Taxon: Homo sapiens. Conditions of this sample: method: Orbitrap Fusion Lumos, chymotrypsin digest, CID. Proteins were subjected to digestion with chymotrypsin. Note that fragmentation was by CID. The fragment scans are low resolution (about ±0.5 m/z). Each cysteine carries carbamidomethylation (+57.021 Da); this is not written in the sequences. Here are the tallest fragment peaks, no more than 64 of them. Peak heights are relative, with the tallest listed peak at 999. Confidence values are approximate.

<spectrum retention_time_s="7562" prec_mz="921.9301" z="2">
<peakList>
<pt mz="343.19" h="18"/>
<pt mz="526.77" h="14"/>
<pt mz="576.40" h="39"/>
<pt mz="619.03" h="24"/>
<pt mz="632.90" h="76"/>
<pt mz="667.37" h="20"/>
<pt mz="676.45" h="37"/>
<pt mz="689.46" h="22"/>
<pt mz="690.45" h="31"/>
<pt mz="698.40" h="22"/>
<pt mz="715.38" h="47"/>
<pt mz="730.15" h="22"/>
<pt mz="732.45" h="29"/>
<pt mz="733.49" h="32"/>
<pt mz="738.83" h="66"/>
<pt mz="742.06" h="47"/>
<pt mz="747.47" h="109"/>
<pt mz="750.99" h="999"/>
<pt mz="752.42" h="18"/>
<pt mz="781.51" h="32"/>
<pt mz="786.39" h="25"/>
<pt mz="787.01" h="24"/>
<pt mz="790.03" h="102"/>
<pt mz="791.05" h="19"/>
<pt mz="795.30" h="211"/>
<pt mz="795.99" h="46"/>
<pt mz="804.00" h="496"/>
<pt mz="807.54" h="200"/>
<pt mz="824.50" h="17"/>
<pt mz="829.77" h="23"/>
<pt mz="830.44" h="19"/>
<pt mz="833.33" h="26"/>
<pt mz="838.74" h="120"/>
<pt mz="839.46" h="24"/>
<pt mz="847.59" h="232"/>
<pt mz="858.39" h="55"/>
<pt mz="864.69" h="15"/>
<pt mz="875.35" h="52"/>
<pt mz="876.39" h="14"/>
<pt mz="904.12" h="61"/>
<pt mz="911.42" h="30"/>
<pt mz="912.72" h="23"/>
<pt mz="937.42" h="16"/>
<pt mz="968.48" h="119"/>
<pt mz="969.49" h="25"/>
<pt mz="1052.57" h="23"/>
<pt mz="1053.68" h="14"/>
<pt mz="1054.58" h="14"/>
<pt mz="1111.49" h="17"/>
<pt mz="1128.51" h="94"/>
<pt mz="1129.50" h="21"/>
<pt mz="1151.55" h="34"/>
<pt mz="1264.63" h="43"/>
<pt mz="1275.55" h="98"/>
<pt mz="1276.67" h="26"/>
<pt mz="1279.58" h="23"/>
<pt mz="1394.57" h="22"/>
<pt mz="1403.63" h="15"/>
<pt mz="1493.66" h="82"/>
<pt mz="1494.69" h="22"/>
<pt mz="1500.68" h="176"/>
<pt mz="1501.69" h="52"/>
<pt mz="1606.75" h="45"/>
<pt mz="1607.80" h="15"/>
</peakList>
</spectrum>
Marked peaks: {"343.19": "b3", "698.40": "b6-NH3", "715.38": "b6", "747.47": "b13(2+)", "750.99": "y13(2+)", "804.00": "b14(2+)", "807.54": "y14(2+)", "847.59": "b15(2+)", "858.39": "b7-NH3", "875.35": "b7", "876.39": "b7+i", "911.42": "y8", "968.48": "y9", "969.49": "y9+i", "1128.51": "y10", "1129.50": "y10+i", "1275.55": "y11", "1276.67": "y11+i", "1279.58": "b11", "1394.57": "b12", "1493.66": "b13", "1494.69": "b13+i", "1500.68": "y13", "1501.69": "y13+i", "1606.75": "b14", "1607.80": "b14+i"}
Peptide candidates: {"DNLPQFCGPHIDVISM": "99%"}
Modified residues: only the fixed ones | Chemical formula: C80H123N21O25S2 | Theoretical neutral mass: 1841.8440 Da | Bond coverage: 11 of 15 | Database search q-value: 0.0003 | Protein's organism: Homo sapiens | Neutral mass: 1841.846 Da | Cleavage: one end was not made by the enzyme